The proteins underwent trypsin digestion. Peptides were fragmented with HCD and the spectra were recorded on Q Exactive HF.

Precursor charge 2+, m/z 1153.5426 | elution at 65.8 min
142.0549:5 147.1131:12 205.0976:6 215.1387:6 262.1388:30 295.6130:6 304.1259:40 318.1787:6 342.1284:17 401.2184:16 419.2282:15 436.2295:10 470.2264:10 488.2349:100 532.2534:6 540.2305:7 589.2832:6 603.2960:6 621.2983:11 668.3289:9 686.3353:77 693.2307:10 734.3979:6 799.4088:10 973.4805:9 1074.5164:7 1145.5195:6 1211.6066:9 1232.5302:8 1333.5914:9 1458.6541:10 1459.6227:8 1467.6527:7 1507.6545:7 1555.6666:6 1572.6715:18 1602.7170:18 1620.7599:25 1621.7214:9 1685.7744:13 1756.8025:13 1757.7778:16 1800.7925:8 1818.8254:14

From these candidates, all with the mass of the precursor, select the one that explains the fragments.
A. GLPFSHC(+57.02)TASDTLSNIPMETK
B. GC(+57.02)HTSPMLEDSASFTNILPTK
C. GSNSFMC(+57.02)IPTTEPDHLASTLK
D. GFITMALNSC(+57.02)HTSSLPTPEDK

D (GFITMALNSC(+57.02)HTSSLPTPEDK).

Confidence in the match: 0.99
Ions assigned:
- y1, 147.11
- b2, 205.10
- int IT, 215.14
- y2, 262.14
- b3, 318.18
- int PED, 342.13
- b4-H2O, 401.22
- b4, 419.23
- y4-H2O, 470.23
- y4, 488.23
- b5-H2O, 532.25
- int PTPED, 540.23
- y5, 589.28
- b6-H2O, 603.30
- b6, 621.30
- y6-H2O, 668.33
- y6, 686.34
- b7, 734.40
- y7, 799.41
- y9, 973.48
- y10, 1074.52
- y11, 1211.61
- b12, 1333.59
- y13, 1458.65
- b14, 1507.65
- y14-NH3, 1555.67
- y14, 1572.67
- b15-H2O, 1602.72
- b15, 1620.76
- y15, 1685.77
- y16, 1756.80
- b17, 1818.83